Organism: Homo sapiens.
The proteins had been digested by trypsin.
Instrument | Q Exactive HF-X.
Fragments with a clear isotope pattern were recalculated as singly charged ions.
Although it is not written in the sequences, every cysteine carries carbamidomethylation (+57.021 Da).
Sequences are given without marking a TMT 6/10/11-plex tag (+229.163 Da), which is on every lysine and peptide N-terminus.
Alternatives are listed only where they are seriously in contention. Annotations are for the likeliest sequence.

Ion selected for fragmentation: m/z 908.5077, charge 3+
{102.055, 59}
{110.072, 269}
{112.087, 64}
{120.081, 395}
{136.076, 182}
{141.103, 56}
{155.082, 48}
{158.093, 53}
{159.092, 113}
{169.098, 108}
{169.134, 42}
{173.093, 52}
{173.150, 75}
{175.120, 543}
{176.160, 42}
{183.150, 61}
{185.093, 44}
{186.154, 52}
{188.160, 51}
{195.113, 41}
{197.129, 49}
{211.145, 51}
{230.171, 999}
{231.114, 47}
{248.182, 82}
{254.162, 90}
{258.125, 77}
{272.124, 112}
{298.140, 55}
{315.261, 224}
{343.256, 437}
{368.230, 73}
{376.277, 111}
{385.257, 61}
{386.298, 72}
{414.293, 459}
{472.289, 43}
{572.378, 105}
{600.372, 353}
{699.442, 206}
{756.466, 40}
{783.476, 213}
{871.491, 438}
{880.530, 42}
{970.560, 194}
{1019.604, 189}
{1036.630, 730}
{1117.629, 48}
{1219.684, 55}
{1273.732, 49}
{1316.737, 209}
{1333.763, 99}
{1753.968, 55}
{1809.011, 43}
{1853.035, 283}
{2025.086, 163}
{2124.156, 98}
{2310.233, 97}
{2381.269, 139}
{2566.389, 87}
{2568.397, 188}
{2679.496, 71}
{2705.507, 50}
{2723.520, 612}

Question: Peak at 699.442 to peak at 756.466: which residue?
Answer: Delta = 57.024; match: glycine (G) (residue mass 57.021).

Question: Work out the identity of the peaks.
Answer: 175.12 -> y(1) | 385.26 -> y(3) | 472.29 -> y(4) | 783.48 -> y(7) | 1036.63 -> y(9) | 1333.76 -> y(12) | 1753.97 -> y(16) | 1853.04 -> y(17) | 2025.09 -> y(19) | 2124.16 -> y(20) | 2310.23 -> y(21) | 2381.27 -> y(22) | 343.26 -> b(1) | 414.29 -> b(2) | 600.37 -> b(3) | 699.44 -> b(4) | 756.47 -> b(5) | 871.49 -> b(6) | 970.56 -> b(7) | 1117.63 -> b(8) | 158.09 -> y(1)-NH3 | 368.23 -> y(3)-NH3 | 1019.60 -> y(9)-NH3 | 1219.68 -> y(11)-NH3 | 1316.74 -> y(12)-NH3 | 315.26 -> a(1) | 386.30 -> a(2) | 572.38 -> a(3) | 2723.52 -> precursor | 141.10 -> internal PA-CO | 155.08 -> internal TA-H2O | 169.10 -> internal PA | 173.09 -> internal TA | 183.15 -> internal PL-CO | 185.09 -> internal SP | 211.15 -> internal PL | 254.16 -> internal PR | 258.13 -> internal AW | 272.12 -> internal VGD | 298.14 -> internal PAE | 102.06 -> imm(E) | 112.09 -> imm(R-NH3) | 120.08 -> imm(F) | 159.09 -> imm(W) | 230.17 -> cleaved tag

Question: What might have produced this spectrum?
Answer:
  LAWVGDVFTATPAEPRPLTSPLR, 0.99